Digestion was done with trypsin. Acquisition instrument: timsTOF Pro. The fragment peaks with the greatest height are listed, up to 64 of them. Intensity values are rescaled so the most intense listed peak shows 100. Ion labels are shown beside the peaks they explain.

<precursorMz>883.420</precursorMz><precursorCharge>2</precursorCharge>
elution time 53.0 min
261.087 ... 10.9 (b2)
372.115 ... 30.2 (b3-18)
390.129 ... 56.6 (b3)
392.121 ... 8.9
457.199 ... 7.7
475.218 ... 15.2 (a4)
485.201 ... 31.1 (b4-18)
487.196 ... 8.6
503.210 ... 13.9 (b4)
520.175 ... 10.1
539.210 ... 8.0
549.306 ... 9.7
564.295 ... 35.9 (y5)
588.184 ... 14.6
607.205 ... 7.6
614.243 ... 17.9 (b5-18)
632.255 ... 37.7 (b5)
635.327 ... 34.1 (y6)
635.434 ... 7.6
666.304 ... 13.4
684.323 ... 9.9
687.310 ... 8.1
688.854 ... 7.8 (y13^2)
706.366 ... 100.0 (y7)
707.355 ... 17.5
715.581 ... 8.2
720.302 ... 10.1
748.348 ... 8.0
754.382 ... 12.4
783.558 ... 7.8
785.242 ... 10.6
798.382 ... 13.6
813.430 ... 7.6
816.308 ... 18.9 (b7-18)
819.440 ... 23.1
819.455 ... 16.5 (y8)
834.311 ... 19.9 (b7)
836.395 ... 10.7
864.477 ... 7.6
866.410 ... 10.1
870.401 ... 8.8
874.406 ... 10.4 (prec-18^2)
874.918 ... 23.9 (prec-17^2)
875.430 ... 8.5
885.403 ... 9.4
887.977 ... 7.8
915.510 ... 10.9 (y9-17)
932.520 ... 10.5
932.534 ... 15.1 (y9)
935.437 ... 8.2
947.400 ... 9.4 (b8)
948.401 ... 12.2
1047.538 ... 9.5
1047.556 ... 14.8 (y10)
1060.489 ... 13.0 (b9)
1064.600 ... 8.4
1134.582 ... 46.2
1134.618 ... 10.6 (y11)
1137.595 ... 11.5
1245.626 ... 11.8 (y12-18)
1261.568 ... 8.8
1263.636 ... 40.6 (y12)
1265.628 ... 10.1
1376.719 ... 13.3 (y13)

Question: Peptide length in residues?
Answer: The peptide is 16 residues long.

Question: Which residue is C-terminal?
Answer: That is lysine (K).

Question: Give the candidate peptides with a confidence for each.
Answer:
#1 EMEIESDLLAATNTTK	99%

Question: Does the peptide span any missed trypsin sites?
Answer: None were missed.

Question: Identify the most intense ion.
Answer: At m/z 706.366: y7, corresponding to the last 7 residues (AATNTTK), charge 1+.

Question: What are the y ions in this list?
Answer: y5, y6, y7, y8, y9, y10, y11, y12 and y13.

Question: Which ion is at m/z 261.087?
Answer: The ion b2 accounts for m/z 261.087: the first 2 residues (EM), charge 1+.